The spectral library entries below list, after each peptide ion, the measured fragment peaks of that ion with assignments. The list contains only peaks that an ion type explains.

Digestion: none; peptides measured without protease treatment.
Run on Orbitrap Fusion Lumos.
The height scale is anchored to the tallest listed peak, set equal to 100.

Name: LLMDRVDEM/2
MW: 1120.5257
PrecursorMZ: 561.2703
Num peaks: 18
102.055 1 Imm-E
104.053 2 Imm-M
150.058 4 y1
199.180 28 a2
217.081 1 internal DE-CO
227.175 11 b2
245.076 1 internal DE
261.089 3 y2-H2O
629.342 2 b5
649.296 2 y5
746.311 7 y6-H2O
764.322 16 y6
843.436 9 b7
877.351 1 y7-H2O
895.362 100 y7
944.485 2 a8
972.479 10 b8
1008.445 28 y8
Conf.: 99%

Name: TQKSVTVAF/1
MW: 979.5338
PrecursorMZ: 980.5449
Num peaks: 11
230.112 11 b2
358.207 7 b3
526.296 31 b5-H2O
544.307 31 b5
645.355 25 b6
726.414 43 b7-H2O
744.420 100 b7
751.432 16 y7
797.450 34 b8-H2O
815.458 76 b8
962.534 18 precursor-H2O
Conf.: 99%

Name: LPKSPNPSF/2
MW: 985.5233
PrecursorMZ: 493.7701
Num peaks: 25
120.081 21 Imm-F
157.096 5 internal SP-CO
166.086 11 y1
183.149 6 a2
185.091 8 internal SP
211.143 5 b2
212.102 3 internal PN
226.154 10 internal PK
253.117 7 y2
339.238 6 b3
350.170 29 y3
359.198 2 b7-NH3²⁺
402.717 4 b8-NH3²⁺
426.269 7 b4
524.282 17 internal PKSPN
561.264 6 y5
620.337 8 b6-NH3
621.338 12 internal PKSPNP
637.365 60 b6
648.294 4 y6
734.417 18 b7
776.390 19 y7
821.451 21 b8
855.425 16 y8-H2O
873.444 100 y8
Conf.: 99%

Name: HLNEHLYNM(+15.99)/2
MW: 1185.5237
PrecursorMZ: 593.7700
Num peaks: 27
110.071 40 Imm-H
136.075 11 Imm-Y
216.097 4 y2-CH4SO
223.155 20 a2
251.149 22 b2
263.068 11 y2-NH3
278.112 6 internal YN
280.095 34 y2
347.180 5 b3-H2O
381.150 6 internal NEH
426.132 7 y3-NH3
443.158 10 y3
494.233 33 b4
511.246 23 b8²⁺
561.766 13 precursor-CH4SO²⁺
603.298 13 a5
631.293 100 b5
716.383 28 a6
744.378 97 b6
872.393 5 y7-CH4SO
879.442 7 a7
907.441 62 b7
936.384 14 y7
985.472 6 y8-CH4SO
1021.483 8 b8
1049.467 13 y8
1186.528 81 precursor
Conf.: 99%

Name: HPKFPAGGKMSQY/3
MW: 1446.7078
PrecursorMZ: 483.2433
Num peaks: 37
104.053 5 Imm-M
110.071 100 Imm-H
120.081 9 Imm-F
136.075 45 Imm-Y
182.081 45 y1
226.154 34 internal PK
235.118 36 b2
243.145 7 internal GGK
246.639 6 b4-H2O²⁺
292.128 6 y2-H2O
293.113 9 y2-NH3
345.203 15 b3-H2O
373.222 34 internal PKF
374.184 15 internal GGKM
380.144 7 y3-NH3
411.233 9 internal PAGGK
477.566 6 precursor-NH3³⁺
492.271 23 b4-H2O
510.281 30 b4
542.277 7 internal PAGGKM
579.337 35 a5
607.332 40 b5
650.374 31 a6
678.370 31 b6
713.330 8 y6
753.321 20 y7-NH3
770.348 50 y7
824.358 12 y8-NH3
841.385 29 y8
920.506 11 b9
921.411 34 y9-NH3
938.437 53 y9
1085.503 18 y10
1248.626 10 b12-H2O
1249.621 10 b12-NH3
1293.632 9 y12-NH3
1310.648 17 y12
Conf.: 99%

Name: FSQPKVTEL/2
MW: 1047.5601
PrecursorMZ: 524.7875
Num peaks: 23
101.071 16 Imm-Q
102.055 5 Imm-E
120.081 50 Imm-F
132.102 19 y1
207.112 20 a2
217.097 5 b2-H2O
235.107 10 b2
243.133 16 y2-H2O
325.222 14 internal PKV
345.155 15 b3-H2O
426.270 9 internal PKVT
555.312 28 internal PKVTE
589.356 5 y5
668.397 10 y6-H2O
686.406 100 y6
770.413 19 b7-H2O
788.428 12 b7
796.455 29 y7-H2O
797.439 18 y7-NH3
814.465 8 y7
899.463 8 b8-H2O
901.498 22 y8
917.470 28 b8
Conf.: 99%